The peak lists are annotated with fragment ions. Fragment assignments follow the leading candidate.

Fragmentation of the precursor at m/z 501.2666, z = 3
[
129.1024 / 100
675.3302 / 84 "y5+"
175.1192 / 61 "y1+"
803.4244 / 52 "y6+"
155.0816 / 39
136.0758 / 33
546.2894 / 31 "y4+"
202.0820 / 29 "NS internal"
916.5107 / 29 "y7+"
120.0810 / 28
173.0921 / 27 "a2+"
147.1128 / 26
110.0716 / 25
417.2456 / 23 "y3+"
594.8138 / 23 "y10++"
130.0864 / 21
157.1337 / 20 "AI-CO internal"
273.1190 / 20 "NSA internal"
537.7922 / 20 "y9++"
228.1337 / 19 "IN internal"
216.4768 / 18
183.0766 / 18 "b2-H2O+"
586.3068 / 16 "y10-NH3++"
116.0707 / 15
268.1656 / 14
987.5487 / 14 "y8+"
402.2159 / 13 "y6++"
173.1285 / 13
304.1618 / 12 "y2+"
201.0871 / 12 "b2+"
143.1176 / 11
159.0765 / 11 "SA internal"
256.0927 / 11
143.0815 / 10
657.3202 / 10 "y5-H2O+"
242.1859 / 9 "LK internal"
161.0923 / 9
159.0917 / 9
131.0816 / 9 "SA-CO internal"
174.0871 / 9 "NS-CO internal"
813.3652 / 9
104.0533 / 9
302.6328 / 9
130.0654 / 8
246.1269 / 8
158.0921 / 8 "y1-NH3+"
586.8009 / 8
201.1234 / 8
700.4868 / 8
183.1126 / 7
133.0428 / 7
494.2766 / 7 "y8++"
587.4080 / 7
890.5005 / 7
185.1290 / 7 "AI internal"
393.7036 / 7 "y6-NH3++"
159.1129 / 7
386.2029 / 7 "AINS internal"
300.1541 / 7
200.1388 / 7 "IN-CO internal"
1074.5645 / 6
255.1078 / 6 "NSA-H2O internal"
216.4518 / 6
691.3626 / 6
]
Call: EAINSALKEEIER (confident)
Mods: none; Formula: C63H108N18O24; Precursor error: -0.3 ppm; Explained intensity: 55%; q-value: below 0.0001; Observed mass: 1500.778 Da; Order not shown by the fragments: E1-A2

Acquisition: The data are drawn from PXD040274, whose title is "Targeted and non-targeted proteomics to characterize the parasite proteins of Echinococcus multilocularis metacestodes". Sample: Echinococcus multilocularis. Vesicle tissue lysed in 8 M urea, reduced, alkylated, short SDS-PAGE, lane cut into five slices, in-gel trypsin digestion; nanoLC C18 40-min gradient on Q Exactive, data-dependent top-10 label-free acquisition. Digestion: trypsin. Acquired with HCD fragmentation.